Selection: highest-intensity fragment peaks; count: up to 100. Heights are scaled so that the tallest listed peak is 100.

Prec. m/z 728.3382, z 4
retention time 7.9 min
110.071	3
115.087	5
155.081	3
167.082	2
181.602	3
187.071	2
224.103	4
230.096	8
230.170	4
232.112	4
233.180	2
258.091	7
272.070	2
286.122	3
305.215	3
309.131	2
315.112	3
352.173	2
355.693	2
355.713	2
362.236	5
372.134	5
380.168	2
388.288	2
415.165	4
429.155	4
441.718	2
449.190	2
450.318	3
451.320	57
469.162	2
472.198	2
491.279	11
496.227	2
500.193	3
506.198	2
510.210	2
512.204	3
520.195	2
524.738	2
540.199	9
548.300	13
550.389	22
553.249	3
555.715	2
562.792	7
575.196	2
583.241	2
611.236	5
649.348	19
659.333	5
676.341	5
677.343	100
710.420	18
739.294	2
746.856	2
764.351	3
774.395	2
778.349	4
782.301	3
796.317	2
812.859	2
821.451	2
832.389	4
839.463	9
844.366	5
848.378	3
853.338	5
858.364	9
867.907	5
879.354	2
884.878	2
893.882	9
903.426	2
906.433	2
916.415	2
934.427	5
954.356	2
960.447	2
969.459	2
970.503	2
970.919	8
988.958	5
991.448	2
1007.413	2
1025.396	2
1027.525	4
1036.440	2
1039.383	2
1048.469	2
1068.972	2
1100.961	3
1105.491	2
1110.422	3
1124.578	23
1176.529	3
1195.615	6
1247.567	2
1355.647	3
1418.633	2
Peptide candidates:
1) [TMTpro]-GEGEPC[Carbamidomethyl]GGGAAGGGHC[Carbamidomethyl]APGMEC[Carbamidomethyl]VK[TMTpro], 0.99
PTMs: a TMTpro tag on the N-terminus, carbamidomethylation on C6, carbamidomethylation on C16, carbamidomethylation on C22 and a TMTpro tag on K24
Elemental formula: C105[13C]14H190N32[15N]4O40S4
Mass error: +2.2 ppm
Matched intensity: 79%
Backbone bonds with an ion: 21 of 23
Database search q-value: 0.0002
From protein: Insulin-like growth factor-binding protein 7 (Igfbp7, Q3UFA6)
Protein positions: 66-89
Precursor neutral mass: 2909.324 Da
Residues whose order the peaks leave open: none
Interpreted peaks:
| m/z | ion |
|---|---|
| 110.07 | immonium H |
| 155.08 | int PG |
| 187.07 | int EG |
| 230.10 | int PC[Carbamidomethyl]-CO |
| 258.09 | int PC[Carbamidomethyl] |
| 286.12 | int PGM |
| 305.22 | tag ion |
| 309.13 | int GGGH |
| 315.11 | int PC[Carbamidomethyl]G |
| 355.71 | y3++ |
| 362.24 | b1 |
| 372.13 | int PC[Carbamidomethyl]GG |
| 415.17 | int PGME |
| 429.16 | int PC[Carbamidomethyl]GGG |
| 451.32 | y1 |
| 491.28 | b2 |
| 500.19 | int PC[Carbamidomethyl]GGGA |
| 548.30 | b3 |
| 550.39 | y2 |
| 562.79 | y7++ |
| 575.20 | int PGMEC[Carbamidomethyl] |
| 649.35 | a4 |
| 659.33 | b4-H2O |
| 677.34 | b4 |
| 710.42 | y3 |
| 746.86 | y10++ |
| 774.40 | b5 |
| 778.35 | b15++ |
| 821.45 | y4-H2O |
| 832.39 | y13++ |
| 839.46 | y4 |
| 858.36 | b16++ |
| 867.91 | y14++ |
| 884.88 | b17-H2O++ |
| 893.88 | b17++ |
| 903.43 | y15++ |
| 906.43 | a6 |
| 916.42 | b6-H2O |
| 934.43 | b6 |
| 960.45 | y17++ |
| 970.50 | y5 |
| 970.92 | b19++ |
| 988.96 | y18++ |
| 991.45 | b7 |
| 1027.53 | y6 |
| 1036.44 | b20++ |
| 1048.47 | b8 |
| 1068.97 | y19++ |
| 1100.96 | b21++ |
| 1105.49 | b9 |
| 1124.58 | y7 |
| 1176.53 | b10 |
| 1195.62 | y8 |
| 1247.57 | b11 |
| 1355.65 | y9 |
| 1418.63 | b14 |

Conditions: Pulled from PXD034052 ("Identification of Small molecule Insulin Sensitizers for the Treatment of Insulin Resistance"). The sample was prepared from Mus musculus. Experimental condition: multiplex: pooled TMTpro-16plex channels of mixed experimental conditions. The proteins underwent trypsin digestion. For these measurements the instrument was Orbitrap Eclipse and fragmentation was done by HCD.